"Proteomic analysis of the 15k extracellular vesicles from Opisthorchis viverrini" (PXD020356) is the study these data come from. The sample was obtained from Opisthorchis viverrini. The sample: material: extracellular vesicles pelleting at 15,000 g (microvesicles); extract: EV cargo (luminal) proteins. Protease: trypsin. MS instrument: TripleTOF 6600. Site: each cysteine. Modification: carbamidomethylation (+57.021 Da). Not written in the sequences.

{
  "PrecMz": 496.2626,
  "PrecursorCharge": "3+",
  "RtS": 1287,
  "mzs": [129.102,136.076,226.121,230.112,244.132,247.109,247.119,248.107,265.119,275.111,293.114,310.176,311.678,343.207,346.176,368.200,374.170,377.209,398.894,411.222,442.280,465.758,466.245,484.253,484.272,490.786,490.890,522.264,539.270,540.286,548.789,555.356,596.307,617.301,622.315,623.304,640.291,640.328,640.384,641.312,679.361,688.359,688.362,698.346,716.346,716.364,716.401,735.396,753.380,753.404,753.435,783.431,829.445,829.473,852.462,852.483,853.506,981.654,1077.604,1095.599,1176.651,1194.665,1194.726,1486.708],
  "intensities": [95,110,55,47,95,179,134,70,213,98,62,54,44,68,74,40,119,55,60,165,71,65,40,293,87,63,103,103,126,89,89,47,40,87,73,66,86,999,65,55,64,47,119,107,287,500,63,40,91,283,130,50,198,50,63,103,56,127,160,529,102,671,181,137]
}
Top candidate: EYVDKVLTQTYK, probability 0.99
Mods: none
Molecular formula: C68H107N15O22
Calculated mass: 1485.7715 Da
Error: -3.7 ppm
Cleavages seen: 9 of 11
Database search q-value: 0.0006
Measured neutral mass: 1485.766 Da
Order taken from the database: T8-Q9, Y11-K12
Fragment ions: 640.328 y5, 1194.665 y10, 1095.599 y9, 716.364 b6-H2O, 753.404 y6, 265.119 a2, 829.445 b7-H2O, 411.222 y3, 1077.604 y9-H2O, 374.170 b3-H2O, 136.076 immonium Y, 522.264 y4-NH3, 852.483 y7, 1176.651 y10-H2O, 129.102 y1-H2O, 617.301 b5-H2O, 622.315 y5-H2O, 623.304 y5-NH3, 465.758 b8-H2O++, 679.361 y11++, 490.786 y8++, 293.114 b2, 398.894 y10+++, 377.209 y6++, 310.176 y2, 230.112 internal-TQ, 368.200 y6-H2O++, 466.245 b8-NH3++, 735.396 y6-H2O